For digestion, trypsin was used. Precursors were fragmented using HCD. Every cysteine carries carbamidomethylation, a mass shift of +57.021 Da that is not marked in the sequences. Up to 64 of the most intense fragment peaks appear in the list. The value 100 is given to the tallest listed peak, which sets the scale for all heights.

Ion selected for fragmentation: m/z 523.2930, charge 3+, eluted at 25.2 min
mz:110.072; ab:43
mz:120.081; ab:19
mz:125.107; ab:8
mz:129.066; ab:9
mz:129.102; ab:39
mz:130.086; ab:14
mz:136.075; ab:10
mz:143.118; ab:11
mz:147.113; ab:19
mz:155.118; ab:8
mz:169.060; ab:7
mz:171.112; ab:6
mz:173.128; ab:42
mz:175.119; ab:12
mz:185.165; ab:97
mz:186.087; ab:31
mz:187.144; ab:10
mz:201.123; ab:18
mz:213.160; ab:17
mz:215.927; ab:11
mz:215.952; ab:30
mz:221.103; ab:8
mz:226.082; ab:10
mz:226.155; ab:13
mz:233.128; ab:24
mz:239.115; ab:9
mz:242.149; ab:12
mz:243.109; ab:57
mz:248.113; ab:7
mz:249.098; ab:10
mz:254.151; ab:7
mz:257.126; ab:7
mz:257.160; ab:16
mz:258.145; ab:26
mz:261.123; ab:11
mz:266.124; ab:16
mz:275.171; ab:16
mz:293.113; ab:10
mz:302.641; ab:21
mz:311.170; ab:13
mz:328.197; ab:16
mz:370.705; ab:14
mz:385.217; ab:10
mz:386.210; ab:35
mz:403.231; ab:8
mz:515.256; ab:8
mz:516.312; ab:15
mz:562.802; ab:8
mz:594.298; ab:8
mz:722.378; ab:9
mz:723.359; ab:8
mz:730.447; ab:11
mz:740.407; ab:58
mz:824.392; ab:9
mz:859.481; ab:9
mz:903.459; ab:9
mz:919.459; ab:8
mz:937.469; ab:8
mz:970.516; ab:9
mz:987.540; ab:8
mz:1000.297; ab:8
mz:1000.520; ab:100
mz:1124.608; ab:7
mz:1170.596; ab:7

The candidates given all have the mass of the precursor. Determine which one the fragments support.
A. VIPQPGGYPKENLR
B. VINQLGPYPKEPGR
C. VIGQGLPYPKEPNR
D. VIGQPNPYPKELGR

The peptide is VIGQGLPYPKEPNR (C).

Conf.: 99%
Annotated peaks:
imm. Y	136.075
y1	175.119
a2	185.165
b2	213.160
GQG internal	243.109
y6++	370.705
y3	386.210
y4	515.256
y6	740.407
y7	903.459
y8	1000.520